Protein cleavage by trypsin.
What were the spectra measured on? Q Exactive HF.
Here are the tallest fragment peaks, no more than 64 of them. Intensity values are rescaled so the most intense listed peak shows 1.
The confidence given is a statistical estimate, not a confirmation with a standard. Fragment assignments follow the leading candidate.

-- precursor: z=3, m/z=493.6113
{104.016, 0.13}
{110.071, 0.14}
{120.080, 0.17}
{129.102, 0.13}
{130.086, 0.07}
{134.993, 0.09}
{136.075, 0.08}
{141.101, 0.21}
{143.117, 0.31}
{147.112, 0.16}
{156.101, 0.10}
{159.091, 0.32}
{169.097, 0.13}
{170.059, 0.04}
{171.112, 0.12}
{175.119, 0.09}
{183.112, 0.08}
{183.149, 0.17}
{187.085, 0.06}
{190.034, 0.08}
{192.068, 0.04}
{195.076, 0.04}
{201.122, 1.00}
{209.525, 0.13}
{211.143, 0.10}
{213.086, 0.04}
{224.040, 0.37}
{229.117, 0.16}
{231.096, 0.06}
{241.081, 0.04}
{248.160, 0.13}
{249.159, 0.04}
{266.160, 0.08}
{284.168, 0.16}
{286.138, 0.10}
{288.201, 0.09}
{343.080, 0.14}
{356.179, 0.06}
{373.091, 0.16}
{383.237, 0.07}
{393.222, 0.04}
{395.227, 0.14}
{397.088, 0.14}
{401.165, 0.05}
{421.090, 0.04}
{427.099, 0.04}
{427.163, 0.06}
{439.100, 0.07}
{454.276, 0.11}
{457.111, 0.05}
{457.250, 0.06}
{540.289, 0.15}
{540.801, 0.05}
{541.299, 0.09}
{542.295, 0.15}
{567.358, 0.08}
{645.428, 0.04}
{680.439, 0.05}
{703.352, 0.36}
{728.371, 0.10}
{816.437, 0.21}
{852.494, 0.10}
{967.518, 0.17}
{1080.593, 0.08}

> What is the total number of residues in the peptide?
It has 14 residues.

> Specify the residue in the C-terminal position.
Lysine [K].

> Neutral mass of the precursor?
1477.812 Da, i.e. (m/z − 1.00728) × 3.

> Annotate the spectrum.
147.11 -> y1, 284.17 -> y2, 383.24 -> y3, 454.28 -> y4, 567.36 -> y5, 680.44 -> y6, 852.49 -> y8, 967.52 -> y9, 1080.59 -> y10, 540.80 -> y10++, 229.12 -> b2, 286.14 -> b3, 129.10 -> y1-H2O, 130.09 -> y1-NH3, 266.16 -> y2-H2O, 201.12 -> a2, 401.17 -> internal-LDGD, 110.07 -> Imm-H

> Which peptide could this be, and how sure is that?
DIGILDGDLLAVHK
How sure: almost certain
Next best: n/a

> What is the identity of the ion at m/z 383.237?
The identity of the m/z 383.237 peak is y3: the last 3 residues (VHK), charge 1+.

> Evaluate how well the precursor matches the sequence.
Compared with the calculated m/z (493.6120), the error amounts to -1.3 ppm.

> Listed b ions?
b2 and b3.

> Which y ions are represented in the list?
y1, y2, y3, y4, y5, y6, y8, y9 and y10.